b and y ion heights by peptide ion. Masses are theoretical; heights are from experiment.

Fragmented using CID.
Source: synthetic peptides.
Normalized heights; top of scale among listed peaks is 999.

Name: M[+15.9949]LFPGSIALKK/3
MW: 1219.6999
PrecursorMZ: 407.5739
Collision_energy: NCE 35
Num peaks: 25
138.108 1 y2^2
147.113 57 y1
194.650 4 y3^2
230.168 61 y4^2
261.127 149 b2
275.208 28 y2
286.710 58 y5^2
330.226 26 y6^2
358.737 97 y7^2
388.292 302 y3
408.195 1 b3
459.329 287 y4
480.797 999 y9^2
505.248 12 b4
537.340 221 y10^2
537.804 221 b10^2
562.269 17 b5
572.413 79 y5
649.301 74 b6
659.445 41 y6
716.466 68 y7
762.385 16 b7
813.519 18 y8
833.423 7 b8
946.507 7 b9

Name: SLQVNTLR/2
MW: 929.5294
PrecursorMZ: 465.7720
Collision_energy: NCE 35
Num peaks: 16
175.119 62 y1
201.123 258 b2
252.150 8 y4^2
288.203 84 y2
329.182 256 b3
365.714 999 y6^2
389.251 84 y3
422.256 38 y7^2
428.250 210 b4
503.294 389 y4
542.293 32 b5
602.362 603 y5
643.341 39 b6
730.421 777 y6
756.425 41 b7
843.505 1 y7

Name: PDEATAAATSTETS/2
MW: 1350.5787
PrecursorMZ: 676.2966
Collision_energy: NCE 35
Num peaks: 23
207.098 18 y2
213.087 6 b2
336.140 18 y3
342.130 24 b3
413.167 68 b4
437.188 60 y4
514.214 113 b5
524.220 434 y5
585.251 281 b6
625.268 992 y6
656.289 681 b7
696.305 596 y7
727.326 999 b8
767.342 335 y8
828.373 612 b9
838.379 152 y9
915.405 87 b10
939.427 71 y10
1010.464 23 y11
1016.453 32 b11
1139.506 2 y12
1145.496 88 b12
1246.543 4 b13

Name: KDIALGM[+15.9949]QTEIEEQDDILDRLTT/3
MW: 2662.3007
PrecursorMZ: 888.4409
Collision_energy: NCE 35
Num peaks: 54
271.171 1 b5^2
334.197 7 y3
357.213 13 b3
373.199 1 b7^2
428.250 13 b4
437.229 1 b8^2
490.298 28 y4
531.277 1 y9^2
541.334 49 b5
552.274 15 b10^2
595.307 9 y10^2
598.356 7 b6
605.325 79 y5
608.816 19 b11^2
659.828 8 y11^2
673.337 31 b12^2
718.409 79 y6
724.349 12 y12^2
737.858 40 b13^2
745.391 19 b7
780.891 9 y13^2
801.888 66 b14^2
831.493 18 y7
845.413 9 y14^2
859.401 94 b15^2
873.450 9 b8
895.936 6 y15^2
916.915 88 b16^2
946.520 27 y8
959.966 27 y16^2
973.457 150 b17^2
974.498 47 b9
1029.999 171 b18^2
1033.483 4 y17^2
1061.547 46 y9
1061.994 46 y18^2
1087.512 131 b19^2
1103.540 29 b10
1118.536 18 y19^2
1189.606 15 y10
1210.597 4 y21^2
1216.624 33 b11
1222.105 999 b21^2
1268.110 1 y22^2
1272.629 90 b22^2
1318.649 13 y11
1345.667 18 b12
1447.691 9 y12
1474.709 13 b13
1560.775 1 y13
1602.768 2 b14
1689.818 1 y14
1717.795 1 b15
1832.822 1 b16

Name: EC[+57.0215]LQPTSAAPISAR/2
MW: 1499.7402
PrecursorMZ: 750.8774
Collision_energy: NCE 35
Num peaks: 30
246.156 8 y2
290.081 30 b2
333.188 30 y3
343.203 1 y7^2
403.165 31 b3
437.243 2 y9^2
446.272 8 y4
485.769 26 y10^2
531.223 111 b4
543.325 277 y5
549.799 25 y11^2
606.341 15 y12^2
614.362 183 y6
628.276 5 b5
685.399 71 y7
686.356 34 y13^2
729.324 17 b6
772.431 61 y8
816.356 16 b7
873.479 16 y9
887.393 54 b8
958.430 106 b9
970.532 999 y10
1055.483 3 b10
1098.590 78 y11
1168.567 20 b11
1211.674 36 y12
1255.599 6 b12
1326.636 16 b13
1371.705 1 y13

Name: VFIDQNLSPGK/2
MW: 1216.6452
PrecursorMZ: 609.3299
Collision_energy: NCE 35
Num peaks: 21
204.134 61 y2
247.144 339 b2
301.187 999 y3
360.228 88 b3
372.206 4 y7^2
388.219 697 y4
475.255 86 b4
486.261 272 y9^2
501.303 77 y5
559.796 107 y10^2
603.314 6 b5
615.346 48 y6
717.357 61 b6
743.405 156 y7
830.441 338 b7
858.432 631 y8
917.473 585 b8
971.516 938 y9
1014.525 18 b9
1071.547 29 b10
1118.584 23 y10

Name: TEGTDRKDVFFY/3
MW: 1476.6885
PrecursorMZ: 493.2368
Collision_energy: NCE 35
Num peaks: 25
182.081 156 y1
231.098 166 b2
288.119 6 b3
329.150 68 y2
389.167 6 b4
452.212 17 b8^2
476.218 13 y3
487.758 35 y7^2
501.746 14 b9^2
504.194 11 b5
545.272 8 y8^2
575.280 117 b10^2
575.286 117 y4
595.796 17 y9^2
624.306 999 y10^2
648.815 478 b11^2
660.295 3 b6
688.828 158 y11^2
690.313 13 y5
788.390 2 b7
818.408 1 y6
903.417 1 b8
974.509 1 y7
1002.485 5 b9
1149.553 1 b10

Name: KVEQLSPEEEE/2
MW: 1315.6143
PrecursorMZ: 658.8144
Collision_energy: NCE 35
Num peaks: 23
228.171 22 b2
277.103 105 y2
343.198 39 b6^2
357.213 117 b3
391.724 9 b7^2
406.146 72 y3
456.245 38 b8^2
485.272 264 b4
520.767 94 b9^2
535.188 434 y4
585.288 669 b10^2
598.356 757 b5
632.241 999 y5
685.388 991 b6
719.273 710 y6
782.441 364 b7
832.357 666 y7
911.483 203 b8
960.416 390 y8
1040.526 426 b9
1089.458 30 y9
1169.568 260 b10
1188.527 236 y10

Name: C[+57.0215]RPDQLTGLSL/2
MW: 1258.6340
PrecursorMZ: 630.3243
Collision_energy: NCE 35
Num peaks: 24
219.134 171 y2
317.139 43 b2
329.142 11 b5^2
332.218 16 y3
389.239 19 y4
414.192 19 b3
436.208 64 b7^2
464.719 98 b8^2
490.287 85 y5
521.261 585 b9^2
529.219 44 b4
550.309 170 y10^2
564.777 999 b10^2
603.371 70 y6
657.277 40 b5
731.430 21 y7
770.361 123 b6
846.457 2 y8
871.409 129 b7
928.431 80 b8
943.509 55 y9
1041.515 350 b9
1099.611 2 y10
1128.547 32 b10

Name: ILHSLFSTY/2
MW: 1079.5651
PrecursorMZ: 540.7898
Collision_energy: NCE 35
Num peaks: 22
182.081 592 y1
226.137 1 b4^2
227.175 27 b2
282.679 3 b5^2
283.129 461 y2
356.213 3 b6^2
364.234 95 b3
370.161 262 y3
399.729 4 b7^2
427.706 164 y7^2
450.253 353 b8^2
451.266 34 b4
484.248 1 y8^2
517.229 229 y4
564.350 239 b5
630.313 21 y5
711.419 999 b6
717.345 80 y6
798.451 559 b7
854.404 64 y7
899.499 826 b8
967.488 13 y8